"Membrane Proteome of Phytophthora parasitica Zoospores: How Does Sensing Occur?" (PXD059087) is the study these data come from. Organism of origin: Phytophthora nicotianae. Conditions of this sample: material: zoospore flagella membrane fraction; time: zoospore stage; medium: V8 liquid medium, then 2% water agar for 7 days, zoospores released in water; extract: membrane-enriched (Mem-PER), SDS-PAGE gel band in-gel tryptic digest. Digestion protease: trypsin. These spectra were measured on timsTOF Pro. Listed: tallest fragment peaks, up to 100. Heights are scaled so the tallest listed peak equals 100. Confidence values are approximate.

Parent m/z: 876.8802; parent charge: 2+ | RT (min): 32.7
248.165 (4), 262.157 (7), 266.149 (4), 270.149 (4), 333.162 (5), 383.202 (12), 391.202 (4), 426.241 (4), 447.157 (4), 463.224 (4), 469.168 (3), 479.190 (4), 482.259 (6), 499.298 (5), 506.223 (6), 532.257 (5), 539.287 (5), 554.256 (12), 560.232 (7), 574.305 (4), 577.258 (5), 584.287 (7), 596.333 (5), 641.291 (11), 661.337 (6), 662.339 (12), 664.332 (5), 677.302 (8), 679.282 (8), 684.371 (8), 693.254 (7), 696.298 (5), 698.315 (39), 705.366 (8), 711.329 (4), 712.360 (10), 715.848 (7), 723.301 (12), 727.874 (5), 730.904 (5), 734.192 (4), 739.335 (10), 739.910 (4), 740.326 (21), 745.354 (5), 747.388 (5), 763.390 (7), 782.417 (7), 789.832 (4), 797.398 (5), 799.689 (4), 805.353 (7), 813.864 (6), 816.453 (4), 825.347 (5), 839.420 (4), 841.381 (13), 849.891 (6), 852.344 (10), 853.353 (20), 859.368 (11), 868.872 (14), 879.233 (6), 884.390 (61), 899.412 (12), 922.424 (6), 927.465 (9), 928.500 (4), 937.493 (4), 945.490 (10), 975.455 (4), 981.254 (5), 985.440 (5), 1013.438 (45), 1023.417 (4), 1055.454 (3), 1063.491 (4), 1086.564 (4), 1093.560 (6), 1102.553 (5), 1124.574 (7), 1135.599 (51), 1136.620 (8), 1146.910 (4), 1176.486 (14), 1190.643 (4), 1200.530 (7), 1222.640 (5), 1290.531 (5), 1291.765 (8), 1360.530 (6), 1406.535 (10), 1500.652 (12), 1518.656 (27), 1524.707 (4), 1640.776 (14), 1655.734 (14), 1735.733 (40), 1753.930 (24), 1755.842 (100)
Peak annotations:
ion	m/z
y4	554.256
y5 +S	641.291
y6 +G	698.315
y7 +W	884.390
y8 +E	1013.438
y9 +Y	1176.486
y10 +N	1290.531
y12 +LD	1518.656
b4	463.224
b5 +N	577.258
b6 +Y	740.326
b8 +EW	1055.454
y12-H2O	1500.652
b5-NH3	560.232
b6-NH3	723.301
b7-NH3	852.344
int(YEW)	479.190
int(LDNY)	506.223
Assignment: SFLDNYEWGSYESR, probability 0.99
Matched intensity: 29% | Bonds covered: 8 of 13 | Neutral mass: 1751.746 Da | Order not shown by the fragments: S1-F2, L3-D4, Y11-R14